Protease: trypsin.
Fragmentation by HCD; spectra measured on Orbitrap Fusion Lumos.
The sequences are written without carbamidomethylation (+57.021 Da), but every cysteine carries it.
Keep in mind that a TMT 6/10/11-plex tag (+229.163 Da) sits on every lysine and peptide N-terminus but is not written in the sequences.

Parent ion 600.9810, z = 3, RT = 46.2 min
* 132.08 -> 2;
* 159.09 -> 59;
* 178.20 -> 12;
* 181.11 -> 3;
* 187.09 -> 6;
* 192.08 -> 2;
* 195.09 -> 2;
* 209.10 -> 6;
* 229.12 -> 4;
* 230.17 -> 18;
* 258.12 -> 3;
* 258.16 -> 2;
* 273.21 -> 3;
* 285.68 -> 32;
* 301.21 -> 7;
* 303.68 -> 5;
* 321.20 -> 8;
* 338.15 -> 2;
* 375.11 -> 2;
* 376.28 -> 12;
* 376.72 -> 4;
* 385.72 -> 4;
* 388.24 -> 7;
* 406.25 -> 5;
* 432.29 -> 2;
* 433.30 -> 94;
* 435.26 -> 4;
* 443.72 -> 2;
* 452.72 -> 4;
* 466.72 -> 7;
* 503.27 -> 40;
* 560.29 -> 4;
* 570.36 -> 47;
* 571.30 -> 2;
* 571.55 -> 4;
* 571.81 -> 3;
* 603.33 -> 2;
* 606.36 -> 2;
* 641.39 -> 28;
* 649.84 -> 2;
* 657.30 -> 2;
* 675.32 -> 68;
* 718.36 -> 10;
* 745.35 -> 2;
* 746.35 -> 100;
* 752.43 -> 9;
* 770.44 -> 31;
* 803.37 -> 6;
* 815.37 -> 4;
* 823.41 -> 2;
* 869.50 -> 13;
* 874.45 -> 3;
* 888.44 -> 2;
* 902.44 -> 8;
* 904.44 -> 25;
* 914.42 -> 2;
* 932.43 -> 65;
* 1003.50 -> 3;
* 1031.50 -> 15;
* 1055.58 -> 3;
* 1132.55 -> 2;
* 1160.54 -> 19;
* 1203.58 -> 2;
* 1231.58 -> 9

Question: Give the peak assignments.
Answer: 159.09 imm(W); 181.11 AH-CO internal; 195.09 HG internal; 209.10 AH internal; 229.12 VE internal; 230.17 cleaved tag; 258.12 AW internal; 273.21 a1; 285.68 y3++; 301.21 b1; 321.20 y4++; 338.15 EAH internal; 375.11 SN(deam)GD internal; 376.28 y1; 376.72 y5-H2O++; 385.72 y5++; 388.24 b2; 433.30 y2; 435.26 y6++; 503.27 b3; 560.29 b4; 570.36 y3; 641.39 y4; 649.84 y10++; 657.30 b5-H2O; 675.32 b5; 718.36 a6; 746.35 b6; 752.43 y5-H2O; 770.44 y5; 869.50 y6; 904.44 a7; 914.42 b7-H2O; 932.43 b7; 1003.50 a8; 1031.50 b8; 1055.58 y7; 1132.55 a9; 1160.54 b9; 1203.58 a10; 1231.58 b10

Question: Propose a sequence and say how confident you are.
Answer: ASN(deam)GDAWVEAHGK, probability 0.99

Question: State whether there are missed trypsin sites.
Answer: Zero missed sites.

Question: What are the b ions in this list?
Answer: b1, b2, b3, b4, b5, b6, b7, b8, b9 and b10.